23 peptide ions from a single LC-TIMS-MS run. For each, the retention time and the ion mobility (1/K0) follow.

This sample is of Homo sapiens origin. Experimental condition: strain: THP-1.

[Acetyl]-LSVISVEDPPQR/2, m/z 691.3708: 59.6 min, 1/K0 0.953
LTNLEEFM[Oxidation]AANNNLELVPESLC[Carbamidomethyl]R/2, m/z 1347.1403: 83.8 min, 1/K0 1.344
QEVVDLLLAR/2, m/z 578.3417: 72.9 min, 1/K0 0.913
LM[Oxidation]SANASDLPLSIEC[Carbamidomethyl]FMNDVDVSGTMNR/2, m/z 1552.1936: 92.0 min, 1/K0 1.447
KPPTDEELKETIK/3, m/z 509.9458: 17.1 min, 1/K0 0.816
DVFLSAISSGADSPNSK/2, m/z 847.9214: 65.8 min, 1/K0 1.069
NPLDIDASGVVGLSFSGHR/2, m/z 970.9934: 75.3 min, 1/K0 1.273
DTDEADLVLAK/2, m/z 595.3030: 43.7 min, 1/K0 0.910
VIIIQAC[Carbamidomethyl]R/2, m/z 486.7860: 30.2 min, 1/K0 0.817
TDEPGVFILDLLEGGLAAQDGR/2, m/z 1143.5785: 89.2 min, 1/K0 1.282
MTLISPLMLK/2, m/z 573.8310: 77.9 min, 1/K0 0.908
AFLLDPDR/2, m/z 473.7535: 50.0 min, 1/K0 0.829
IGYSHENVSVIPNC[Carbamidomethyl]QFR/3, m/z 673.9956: 50.4 min, 1/K0 0.841
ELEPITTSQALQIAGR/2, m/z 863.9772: 68.1 min, 1/K0 1.088
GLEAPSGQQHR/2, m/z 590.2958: 6.9 min, 1/K0 0.892
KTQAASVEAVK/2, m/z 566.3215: 6.7 min, 1/K0 0.918
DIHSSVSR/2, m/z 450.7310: 6.1 min, 1/K0 0.791
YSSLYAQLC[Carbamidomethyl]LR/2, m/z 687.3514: 63.8 min, 1/K0 0.976
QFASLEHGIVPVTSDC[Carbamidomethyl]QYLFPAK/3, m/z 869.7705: 77.6 min, 1/K0 0.956
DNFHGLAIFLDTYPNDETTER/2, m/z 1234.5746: 83.6 min, 1/K0 1.272
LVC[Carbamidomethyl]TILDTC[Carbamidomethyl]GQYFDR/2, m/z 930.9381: 71.9 min, 1/K0 1.106
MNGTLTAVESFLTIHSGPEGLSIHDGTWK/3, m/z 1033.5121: 85.8 min, 1/K0 1.134
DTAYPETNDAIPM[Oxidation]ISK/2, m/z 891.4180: 53.0 min, 1/K0 1.076